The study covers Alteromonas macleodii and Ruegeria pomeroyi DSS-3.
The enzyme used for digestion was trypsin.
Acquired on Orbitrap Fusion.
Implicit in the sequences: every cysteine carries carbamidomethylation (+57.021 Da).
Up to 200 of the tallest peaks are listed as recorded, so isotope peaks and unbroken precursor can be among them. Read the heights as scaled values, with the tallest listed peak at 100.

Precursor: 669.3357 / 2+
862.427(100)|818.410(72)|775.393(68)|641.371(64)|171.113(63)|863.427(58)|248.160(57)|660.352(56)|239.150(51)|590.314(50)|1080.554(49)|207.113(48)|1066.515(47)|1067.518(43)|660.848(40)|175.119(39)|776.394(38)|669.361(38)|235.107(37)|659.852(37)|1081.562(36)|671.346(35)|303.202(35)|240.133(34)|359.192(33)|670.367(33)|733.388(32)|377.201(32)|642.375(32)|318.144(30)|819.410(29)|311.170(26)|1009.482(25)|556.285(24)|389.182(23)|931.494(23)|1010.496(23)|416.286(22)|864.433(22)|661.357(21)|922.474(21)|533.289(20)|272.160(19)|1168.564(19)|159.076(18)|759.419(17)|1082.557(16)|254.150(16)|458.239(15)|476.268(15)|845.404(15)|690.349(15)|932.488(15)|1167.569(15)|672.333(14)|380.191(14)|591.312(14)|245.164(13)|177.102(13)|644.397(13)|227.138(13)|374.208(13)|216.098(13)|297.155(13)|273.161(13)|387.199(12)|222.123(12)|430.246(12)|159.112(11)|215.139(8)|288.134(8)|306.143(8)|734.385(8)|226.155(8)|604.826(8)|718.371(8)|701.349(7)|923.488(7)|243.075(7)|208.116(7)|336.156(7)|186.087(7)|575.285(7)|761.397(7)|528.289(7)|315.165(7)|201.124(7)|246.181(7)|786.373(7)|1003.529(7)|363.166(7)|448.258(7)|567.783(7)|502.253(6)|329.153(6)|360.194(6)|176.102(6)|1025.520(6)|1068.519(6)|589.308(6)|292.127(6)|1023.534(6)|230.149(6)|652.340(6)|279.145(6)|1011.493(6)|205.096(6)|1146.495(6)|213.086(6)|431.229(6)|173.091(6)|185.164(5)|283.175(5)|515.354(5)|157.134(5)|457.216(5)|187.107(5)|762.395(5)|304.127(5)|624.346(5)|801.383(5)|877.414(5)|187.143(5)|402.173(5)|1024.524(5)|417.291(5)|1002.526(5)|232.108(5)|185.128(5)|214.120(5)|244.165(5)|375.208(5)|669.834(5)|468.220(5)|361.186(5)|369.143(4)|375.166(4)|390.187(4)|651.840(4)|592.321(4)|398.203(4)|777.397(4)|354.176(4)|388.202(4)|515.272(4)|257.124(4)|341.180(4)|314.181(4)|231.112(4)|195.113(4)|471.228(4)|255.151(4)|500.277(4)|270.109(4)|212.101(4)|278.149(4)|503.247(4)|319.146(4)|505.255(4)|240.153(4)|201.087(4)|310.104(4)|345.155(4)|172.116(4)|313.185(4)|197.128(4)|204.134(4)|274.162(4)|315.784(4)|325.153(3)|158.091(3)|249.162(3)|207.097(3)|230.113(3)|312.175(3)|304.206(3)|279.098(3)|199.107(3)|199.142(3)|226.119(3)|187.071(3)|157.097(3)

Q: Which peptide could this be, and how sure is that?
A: GLTGFSGQGGVETK [99%]

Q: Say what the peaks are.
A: b2 171.113, b2 isotope 172.116, internal GGV 214.120, y2-H2O 230.149, a3 244.165, y2 248.160, y2 isotope 249.162, b3-H2O 254.150, b3-H2O isotope 255.151, b3 272.160, internal TGF-H2O 288.134, internal GFS 292.127, internal TGF 306.143, b4-H2O 311.170, b4-H2O isotope 312.175, y3-H2O 359.192, y3-H2O isotope 360.194, y3 377.201, b5-H2O 458.239, y4 476.268, y10(2+) 505.255, y5 533.289, y12-H2O(2+) 575.285, y6 590.314, y7-NH3 701.349, y7 718.371, y8 775.393, y8 isotope 776.394, y8 2nd isotope 777.397, y9-NH3 845.404, y9 862.427, y9 isotope 863.427, y9 2nd isotope 864.433, y10 1009.482, y11 1066.515, y11 isotope 1067.518, y11 2nd isotope 1068.519, y12 1167.569, y12 isotope 1168.564
Apparently also in the isolation window: QKGTYDEVLGVK (2+), giving y2 246.181, y3 303.202, b3 314.181, y4 416.286, y5 515.354, y6 644.397, y7 759.419, y9 1023.534, y10 1080.554